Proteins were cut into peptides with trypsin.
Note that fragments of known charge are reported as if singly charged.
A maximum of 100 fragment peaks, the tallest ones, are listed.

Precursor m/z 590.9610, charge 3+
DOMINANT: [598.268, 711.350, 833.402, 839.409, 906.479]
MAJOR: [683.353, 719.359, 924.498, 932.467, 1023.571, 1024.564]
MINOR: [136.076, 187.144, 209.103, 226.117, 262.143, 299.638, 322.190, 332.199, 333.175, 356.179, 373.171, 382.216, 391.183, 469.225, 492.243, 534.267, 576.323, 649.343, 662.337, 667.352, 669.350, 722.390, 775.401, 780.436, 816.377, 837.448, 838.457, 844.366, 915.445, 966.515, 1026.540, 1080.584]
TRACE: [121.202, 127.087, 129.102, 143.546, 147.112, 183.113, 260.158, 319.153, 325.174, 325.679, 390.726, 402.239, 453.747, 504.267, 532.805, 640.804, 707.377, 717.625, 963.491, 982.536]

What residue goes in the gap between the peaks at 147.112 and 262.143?
The match is aspartate (D): gap 115.031, residue mass 115.027.

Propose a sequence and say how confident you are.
{"AHIM(+15.99)EIQVNGGTIEDK": "99%"}

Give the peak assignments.
y(1)-H2O: 129.102
y(1): 147.112
b(2): 209.103
y(2): 262.143
b(5)(2+): 299.638
b(3): 322.190
b(6)(2+): 356.179
y(3)-H2O: 373.171
y(3): 391.183
b(4): 469.225
y(4): 504.267
b(5)-CH4SO: 534.267
b(5): 598.268
y(6): 662.337
a(6): 683.353
b(6): 711.350
y(7): 719.359
y(8)-NH3: 816.377
y(8): 833.402
b(7): 839.409
y(9)-NH3: 915.445
y(9): 932.467